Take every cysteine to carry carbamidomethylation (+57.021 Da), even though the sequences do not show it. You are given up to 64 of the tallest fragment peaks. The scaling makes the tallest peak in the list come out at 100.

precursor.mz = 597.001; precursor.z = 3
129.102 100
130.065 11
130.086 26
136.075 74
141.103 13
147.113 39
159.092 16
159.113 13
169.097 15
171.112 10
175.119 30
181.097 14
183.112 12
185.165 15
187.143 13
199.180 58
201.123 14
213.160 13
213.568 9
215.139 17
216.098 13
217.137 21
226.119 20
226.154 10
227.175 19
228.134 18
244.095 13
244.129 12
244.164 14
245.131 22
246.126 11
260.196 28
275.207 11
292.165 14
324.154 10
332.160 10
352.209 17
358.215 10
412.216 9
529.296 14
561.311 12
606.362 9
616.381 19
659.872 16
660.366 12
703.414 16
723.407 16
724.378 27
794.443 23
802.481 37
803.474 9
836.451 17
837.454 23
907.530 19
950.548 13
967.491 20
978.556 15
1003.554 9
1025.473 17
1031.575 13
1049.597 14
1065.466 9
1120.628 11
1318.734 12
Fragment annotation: y1 = 175.119, y6 = 616.381, y8 = 802.481, b5 = 529.296, b2-H2O = 169.097, a2 = 159.113
Possible peptides:
  SVKVDPM[+15.9949]TISVTVIGAR (likely)

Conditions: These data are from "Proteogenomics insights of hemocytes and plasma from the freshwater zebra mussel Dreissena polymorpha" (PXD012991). The material is from Dreissena polymorpha. Proteolysis: trypsin. The experiment used Q Exactive as its mass spectrometer.